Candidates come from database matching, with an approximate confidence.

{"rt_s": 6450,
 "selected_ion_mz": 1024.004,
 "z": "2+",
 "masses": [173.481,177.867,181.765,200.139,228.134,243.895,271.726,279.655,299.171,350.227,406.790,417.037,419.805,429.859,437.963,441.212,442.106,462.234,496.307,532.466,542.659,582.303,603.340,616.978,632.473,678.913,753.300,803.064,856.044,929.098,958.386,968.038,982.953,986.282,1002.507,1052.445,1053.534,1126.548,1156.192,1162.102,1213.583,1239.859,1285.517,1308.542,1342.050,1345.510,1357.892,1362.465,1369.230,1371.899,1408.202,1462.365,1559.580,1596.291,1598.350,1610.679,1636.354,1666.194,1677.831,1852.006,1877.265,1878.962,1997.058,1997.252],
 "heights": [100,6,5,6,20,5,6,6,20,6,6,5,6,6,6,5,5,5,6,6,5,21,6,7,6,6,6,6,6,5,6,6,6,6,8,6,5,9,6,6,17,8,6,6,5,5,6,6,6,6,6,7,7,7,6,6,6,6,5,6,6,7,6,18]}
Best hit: NLAYVC(cam)LSTLNSEPYFR, good
Elemental formula: C92H139N23O28S
Explained intensity: 18%
Backbone bonds with an ion: 6 of 16
From protein: NADH:flavin oxidoreductase/NADH oxidase N-terminal domain-containing protein (CHLRE_17g727300v5, A8J6R7)
Observed mass: 2045.993 Da
Order taken from the database: N1-L2, V5-L7, T9-E13, P14-R17
Ions assigned:
* 200.139 = a2
* 228.134 = b2
* 299.171 = b3
* 462.234 = b4
* 582.303 = y4
* 1126.548 = y9
* 1213.583 = y10

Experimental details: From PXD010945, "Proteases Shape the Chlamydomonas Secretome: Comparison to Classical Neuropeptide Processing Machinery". This one is from Chlamydomonas reinhardtii. Experimental condition: material: soluble secretome of mating gametes; extract: SDS-PAGE gel slice, tryptic digest. Enzyme used for proteolysis: trypsin. The mass spectrometer used was Orbitrap Fusion, with HCD as the fragmentation method.